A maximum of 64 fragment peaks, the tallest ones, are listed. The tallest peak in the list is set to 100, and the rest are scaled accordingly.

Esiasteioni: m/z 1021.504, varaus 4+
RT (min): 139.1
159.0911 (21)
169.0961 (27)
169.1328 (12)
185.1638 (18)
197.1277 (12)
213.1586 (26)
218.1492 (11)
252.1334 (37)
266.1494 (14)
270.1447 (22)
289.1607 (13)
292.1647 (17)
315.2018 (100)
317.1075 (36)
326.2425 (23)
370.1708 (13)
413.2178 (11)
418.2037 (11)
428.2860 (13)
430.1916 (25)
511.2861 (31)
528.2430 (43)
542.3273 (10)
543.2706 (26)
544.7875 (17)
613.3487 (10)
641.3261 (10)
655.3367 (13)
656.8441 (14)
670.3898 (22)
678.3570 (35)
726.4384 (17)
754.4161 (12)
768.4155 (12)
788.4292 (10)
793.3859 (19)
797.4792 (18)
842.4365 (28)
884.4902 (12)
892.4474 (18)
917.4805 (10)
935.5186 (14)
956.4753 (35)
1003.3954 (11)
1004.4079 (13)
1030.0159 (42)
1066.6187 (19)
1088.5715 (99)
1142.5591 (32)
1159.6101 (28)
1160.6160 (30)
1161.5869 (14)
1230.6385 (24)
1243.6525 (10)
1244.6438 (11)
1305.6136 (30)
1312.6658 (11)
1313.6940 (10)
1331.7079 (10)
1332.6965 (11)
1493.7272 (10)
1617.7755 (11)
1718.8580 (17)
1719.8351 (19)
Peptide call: SNDLIYKPAIQSYMLGETPPAFDLLYWNGDGANLPAK, 0.90
Molecular formula: C188H280N44O56S | Calculated monoisotopic mass: 4082.0136 Da | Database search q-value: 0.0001 | From protein: Poly(3-hydroxyalkanoate) polymerase (phaC, Q5LTW8) | Location: 409-445 | Organism: Ruegeria pomeroyi | Order taken from the database: S1-D3, Y6-Q11, S12-T18, P19-L25, G29-D30, G31-A32, A36-K37
Annotation:
218.1492	y2
315.2018	y3
428.2860	y4
542.3273	y5
670.3898	y7
842.4365	y9
956.4753	y10
1142.5591	y11
1305.6136	y12
1030.0159	y19 2+
317.1075	b3
430.1916	b4
543.2706	b5
1243.6525	b11
656.8441	b12-H2O 2+
266.1494	internal PPA
413.2178	internal PPAF
528.2430	internal PPAFD
641.3261	internal PPAFDL
159.0911	immonium W
Likely also present: VILLTDAASSIPATIQPSGQTALITGDNTAAPVVDFLENR (4+, m/z 1020.79): b2 213.1586, y2 289.1607, b3 326.2425, y3 418.2037, y5 678.3570, b7 726.4384, y6 793.3859, b8 797.4792, y7 892.4474, y9 1088.5715, y10 1159.6101, y11 1230.6385, y15 1617.7755

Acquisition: Organisms in this study: Alteromonas macleodii and Ruegeria pomeroyi DSS-3. Experimental condition: strain: DSS-3; material: cells; medium: acetate. Peptides were produced with trypsin as the protease. Instrument = Orbitrap Fusion.